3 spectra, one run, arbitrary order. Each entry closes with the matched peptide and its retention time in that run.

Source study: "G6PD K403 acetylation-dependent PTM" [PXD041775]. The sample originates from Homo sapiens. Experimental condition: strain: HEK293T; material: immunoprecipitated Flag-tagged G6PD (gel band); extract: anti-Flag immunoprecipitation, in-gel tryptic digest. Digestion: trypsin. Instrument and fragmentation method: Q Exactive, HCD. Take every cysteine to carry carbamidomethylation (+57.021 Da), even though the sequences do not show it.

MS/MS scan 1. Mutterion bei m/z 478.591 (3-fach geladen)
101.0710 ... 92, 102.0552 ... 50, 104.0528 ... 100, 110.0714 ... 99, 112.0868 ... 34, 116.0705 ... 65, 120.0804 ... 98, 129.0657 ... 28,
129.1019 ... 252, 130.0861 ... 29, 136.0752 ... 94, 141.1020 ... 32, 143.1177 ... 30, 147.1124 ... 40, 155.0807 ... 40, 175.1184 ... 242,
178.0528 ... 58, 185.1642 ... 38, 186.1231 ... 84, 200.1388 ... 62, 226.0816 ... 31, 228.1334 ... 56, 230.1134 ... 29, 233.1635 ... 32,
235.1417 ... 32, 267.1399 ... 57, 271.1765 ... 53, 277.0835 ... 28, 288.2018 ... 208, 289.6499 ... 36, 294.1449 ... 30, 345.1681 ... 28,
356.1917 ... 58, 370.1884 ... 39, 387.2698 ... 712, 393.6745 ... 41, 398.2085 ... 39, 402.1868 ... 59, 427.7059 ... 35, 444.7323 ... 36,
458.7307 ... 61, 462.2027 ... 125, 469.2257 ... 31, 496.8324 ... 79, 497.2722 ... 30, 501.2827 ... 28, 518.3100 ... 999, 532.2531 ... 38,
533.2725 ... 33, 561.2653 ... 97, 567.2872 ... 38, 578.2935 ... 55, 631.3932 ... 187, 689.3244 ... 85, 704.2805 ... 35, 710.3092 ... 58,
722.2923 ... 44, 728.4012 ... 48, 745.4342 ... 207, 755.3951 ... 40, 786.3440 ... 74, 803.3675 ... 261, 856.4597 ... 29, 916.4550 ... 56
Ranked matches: {"GKEM[+15.9949]VQNLMVLR": "98%"}
Interpreted peaks:
y4	518.3100
y3	387.2698
b7	803.3675
y1	175.1184
y2	288.2018
y6	745.4342
y5	631.3932
b4	462.2027
imm. M	104.0528
b5	561.2653
imm. Q	101.0710
b6	689.3244
b2	186.1231
b7-NH3	786.3440
internal-VQ-CO	200.1388
b8^2	458.7307
b7^2	402.1868
internal-QNL	356.1917
b8	916.4550
internal-VQ	228.1334
y2-NH3	271.1765
imm. E	102.0552
y6-NH3	728.4012
b7-NH3^2	393.6745
imm. R-NH3	112.0868
a5	533.2725
b5-CH4SO	497.2722
y7-NH3	856.4597
y4-NH3	501.2827
b6^2	345.1681
internal-EM[+15.9949]	277.0835
RT: 37.9 min

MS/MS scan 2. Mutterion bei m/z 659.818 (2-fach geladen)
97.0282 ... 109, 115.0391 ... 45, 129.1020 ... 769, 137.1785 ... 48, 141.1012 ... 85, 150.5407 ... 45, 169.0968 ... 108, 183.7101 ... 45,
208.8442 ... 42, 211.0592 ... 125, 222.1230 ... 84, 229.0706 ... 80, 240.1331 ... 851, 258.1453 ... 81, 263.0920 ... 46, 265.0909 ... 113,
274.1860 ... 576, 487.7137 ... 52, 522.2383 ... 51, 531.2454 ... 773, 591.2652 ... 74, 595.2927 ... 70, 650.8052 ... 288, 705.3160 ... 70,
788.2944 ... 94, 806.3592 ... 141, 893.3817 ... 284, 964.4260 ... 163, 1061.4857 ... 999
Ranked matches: {"EKPASTNSDDVR": "99%"}
Interpreted peaks:
y10	1061.4857
b2-H2O	240.1331
y10^2	531.2454
y2	274.1860
p-H2O^2	650.8052
y8	893.3817
y9	964.4260
y7	806.3592
internal-PA	169.0968
internal-PA-CO	141.1012
b2	258.1453
y5	591.2652
y11^2	595.2927
y6	705.3160
y10-H2O^2	522.2383
RT: 18.4 min

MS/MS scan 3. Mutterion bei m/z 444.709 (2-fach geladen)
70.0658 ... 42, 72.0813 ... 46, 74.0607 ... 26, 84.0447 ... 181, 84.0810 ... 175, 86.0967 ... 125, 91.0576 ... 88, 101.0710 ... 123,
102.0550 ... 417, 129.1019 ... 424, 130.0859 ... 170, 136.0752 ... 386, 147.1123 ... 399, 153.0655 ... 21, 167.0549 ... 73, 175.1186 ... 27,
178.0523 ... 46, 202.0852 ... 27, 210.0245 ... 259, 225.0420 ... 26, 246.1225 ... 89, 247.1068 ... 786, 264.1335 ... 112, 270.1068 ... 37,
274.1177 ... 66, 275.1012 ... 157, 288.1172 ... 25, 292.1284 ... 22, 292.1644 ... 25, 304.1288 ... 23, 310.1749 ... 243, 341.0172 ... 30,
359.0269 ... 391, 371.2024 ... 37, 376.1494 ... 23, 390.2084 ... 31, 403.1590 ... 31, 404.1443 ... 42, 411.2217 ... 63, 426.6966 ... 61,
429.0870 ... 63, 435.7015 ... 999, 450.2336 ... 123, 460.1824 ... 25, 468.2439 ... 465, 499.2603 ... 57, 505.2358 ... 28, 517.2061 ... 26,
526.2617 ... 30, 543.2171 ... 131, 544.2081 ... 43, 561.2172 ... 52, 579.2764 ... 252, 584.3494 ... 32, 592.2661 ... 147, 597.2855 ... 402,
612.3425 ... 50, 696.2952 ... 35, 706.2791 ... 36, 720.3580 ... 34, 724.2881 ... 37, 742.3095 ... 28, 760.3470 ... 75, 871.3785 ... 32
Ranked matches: {"QYEGTYK": "99%"}
Interpreted peaks:
p-H2O^2	435.7015
y4	468.2439
y1-H2O	129.1019
imm. E	102.0550
y5	597.2855
y1	147.1123
imm. Y	136.0752
y5-H2O	579.2764
y2	310.1749
imm. E-H2O	84.0447
imm. K-NH3	84.0810
y1-NH3	130.0859
b2-NH3	275.1012
y4-H2O	450.2336
a1	101.0710
a2	264.1335
y6	760.3470
b2-H2O	274.1177
y3	411.2217
b3-NH3	404.1443
internal-EGT-H2O	270.1068
b6-H2O	724.2881
b3-H2O	403.1590
imm. T	74.0607
y2-H2O	292.1644
internal-EGT	288.1172
b4-H2O	460.1824
b2	292.1284
RT: 23.6 min